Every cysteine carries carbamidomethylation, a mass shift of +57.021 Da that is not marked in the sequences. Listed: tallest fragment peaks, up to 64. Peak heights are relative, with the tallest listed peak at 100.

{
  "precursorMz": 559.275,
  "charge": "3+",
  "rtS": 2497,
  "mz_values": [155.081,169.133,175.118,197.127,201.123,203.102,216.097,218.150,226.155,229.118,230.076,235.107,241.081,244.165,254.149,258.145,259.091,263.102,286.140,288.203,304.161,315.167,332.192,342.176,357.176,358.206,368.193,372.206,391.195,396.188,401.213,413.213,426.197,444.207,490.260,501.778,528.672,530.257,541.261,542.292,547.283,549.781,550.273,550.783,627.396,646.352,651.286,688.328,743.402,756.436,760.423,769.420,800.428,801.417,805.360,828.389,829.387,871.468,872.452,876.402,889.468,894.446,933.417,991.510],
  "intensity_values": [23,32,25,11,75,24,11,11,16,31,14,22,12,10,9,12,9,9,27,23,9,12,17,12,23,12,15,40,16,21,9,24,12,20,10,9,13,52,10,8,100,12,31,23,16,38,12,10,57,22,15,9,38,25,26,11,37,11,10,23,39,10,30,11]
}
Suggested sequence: STPHGGGGPGAGPVGVSER
Est. probability: 99%
PTMs: none
Chemical formula: C69H110N24O25
Monoisotopic mass: 1674.8074 Da
Explained intensity: 40%
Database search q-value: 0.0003
Source protein: Probable glycine dehydrogenase (decarboxylating) subunit 2 (gcvPB, O67740)
Protein positions: 270-288
Taxon: Aquifex aeolicus
Order taken from the database: S1-P3, H4-G8, P9-G10
Peak identities:
y1	175.118
y2	304.161
y3	391.195
y4	490.260
y5	547.283
y6	646.352
y7	743.402
y7^2	372.206
y8	800.428
y9	871.468
b3	286.140
b8	651.286
b10	805.360
b11	876.402
b12	933.417
y5-NH3	530.257
y6-NH3^2	315.167
a3	258.145
internal-GPV	254.149

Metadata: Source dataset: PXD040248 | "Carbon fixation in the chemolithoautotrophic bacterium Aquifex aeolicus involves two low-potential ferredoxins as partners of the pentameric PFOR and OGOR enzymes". Biological source: Aquifex aeolicus. Recorded for this sample: strain: VF5; material: cells; medium: SME mineral medium with thiosulfate under H2/CO2; time: late exponential phase; extract: total protein extract (5% SDS), S-Trap digestion. Protein digestion was performed with trypsin. Setup: Q Exactive, HCD.